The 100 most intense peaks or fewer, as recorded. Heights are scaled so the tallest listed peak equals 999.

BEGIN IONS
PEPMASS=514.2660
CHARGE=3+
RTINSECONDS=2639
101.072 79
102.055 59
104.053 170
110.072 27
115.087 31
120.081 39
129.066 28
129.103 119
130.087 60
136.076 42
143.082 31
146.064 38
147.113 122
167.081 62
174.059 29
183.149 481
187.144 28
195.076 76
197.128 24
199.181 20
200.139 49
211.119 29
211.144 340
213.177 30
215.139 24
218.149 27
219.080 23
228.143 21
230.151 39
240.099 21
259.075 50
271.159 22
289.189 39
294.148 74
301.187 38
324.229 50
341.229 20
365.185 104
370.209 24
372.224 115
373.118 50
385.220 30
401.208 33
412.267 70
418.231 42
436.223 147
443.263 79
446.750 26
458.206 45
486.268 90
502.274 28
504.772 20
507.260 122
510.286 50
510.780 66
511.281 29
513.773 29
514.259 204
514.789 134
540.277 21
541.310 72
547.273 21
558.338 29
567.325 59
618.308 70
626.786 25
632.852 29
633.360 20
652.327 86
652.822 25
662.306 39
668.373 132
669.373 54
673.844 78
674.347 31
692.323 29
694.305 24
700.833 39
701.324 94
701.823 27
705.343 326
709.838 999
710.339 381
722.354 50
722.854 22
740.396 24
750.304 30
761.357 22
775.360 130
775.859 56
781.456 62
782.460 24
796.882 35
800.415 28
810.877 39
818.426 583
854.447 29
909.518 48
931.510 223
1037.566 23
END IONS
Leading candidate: EM[+15.9949]NIQQLTTYRK (99%)
Calculated mass: 1539.7715 Da | Precursor error: +3.0 ppm | Matched intensity: 17% | Cleavages seen: 7 of 11 | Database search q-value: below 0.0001 | Protein: Calretinin (Calb2, Q08331) | Protein positions: 234-245 | Taxon: Mus musculus | Neutral mass: 1539.776 Da | Stretches of unproven order: E1-M2, N3-I4, T9-R11
Annotated peaks:
101.072: imm Q
102.055: a1
104.053: imm M
129.103: y1-H2O
130.087: y1-NH3
136.076: imm Y
147.113: y1
259.075: b2-H2O
373.118: b3-H2O
446.750: y7-NH3 2+
510.286: y8-H2O 2+
510.780: y8-NH3 2+
511.281: y8-NH3 2+ 13C
567.325: y4
632.852: y10 2+
668.373: y5
669.373: y5 13C
781.456: y6
782.460: y6 13C
909.518: y7
1037.566: y8

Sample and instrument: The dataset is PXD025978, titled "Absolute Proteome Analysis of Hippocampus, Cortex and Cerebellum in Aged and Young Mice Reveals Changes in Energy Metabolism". The analysed material came from Mus musculus. Conditions of this sample: strain: C57BL/10J; extract: SDS lysate, MED FASP LysC and trypsin digest. Enzyme: trypsin. Acquisition details: instrument Q Exactive HF, fragmentation HCD.